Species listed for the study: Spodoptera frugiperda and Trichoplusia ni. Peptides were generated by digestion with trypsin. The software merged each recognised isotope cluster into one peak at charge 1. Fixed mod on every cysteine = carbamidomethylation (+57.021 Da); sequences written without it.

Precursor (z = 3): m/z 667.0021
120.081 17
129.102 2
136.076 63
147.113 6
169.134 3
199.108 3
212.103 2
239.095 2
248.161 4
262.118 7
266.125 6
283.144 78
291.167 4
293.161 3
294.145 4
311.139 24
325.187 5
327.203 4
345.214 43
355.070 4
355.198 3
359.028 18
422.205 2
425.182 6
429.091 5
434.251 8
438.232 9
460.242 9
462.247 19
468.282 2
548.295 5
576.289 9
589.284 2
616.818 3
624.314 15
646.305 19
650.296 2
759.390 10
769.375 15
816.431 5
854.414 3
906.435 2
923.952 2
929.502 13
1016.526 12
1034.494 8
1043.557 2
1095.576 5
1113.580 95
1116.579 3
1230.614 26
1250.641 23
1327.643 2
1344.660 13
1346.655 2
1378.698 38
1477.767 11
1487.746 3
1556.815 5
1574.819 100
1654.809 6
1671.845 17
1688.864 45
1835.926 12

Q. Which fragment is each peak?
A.
y1 +K 147.113
y2 +T 248.161
y3 +P 345.214
y4 +D 460.242
y5 +E 589.284
y6 +G 646.305
y7 +I 759.390
y9 +GL 929.502
y10 +S 1016.526
y11 +P 1113.580
y12 +H 1250.641
y14 +GA 1378.698
y15 +V 1477.767
y16 +P 1574.819
y17 +N 1688.864
y18 +F 1835.926
b2 +YF 311.139
b3 +N 425.182
y1-H2O 129.102
y3-H2O 327.203
y11-H2O 1095.576
y12-H2O++ 616.818
y16-H2O 1556.815
y17-NH3 1671.845
a2 283.144
int. PT 199.108
int. NP 212.103
int. FN 262.118
int. GAH 266.125
int. PVGA 325.187
int. PSGL 355.198
int. PVGAH 462.247
int. PSGLI 468.282
immonium F 120.081
immonium Y 136.076

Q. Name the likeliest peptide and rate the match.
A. YFNPVGAHPSGLIGEDPTK (almost certain, 99%)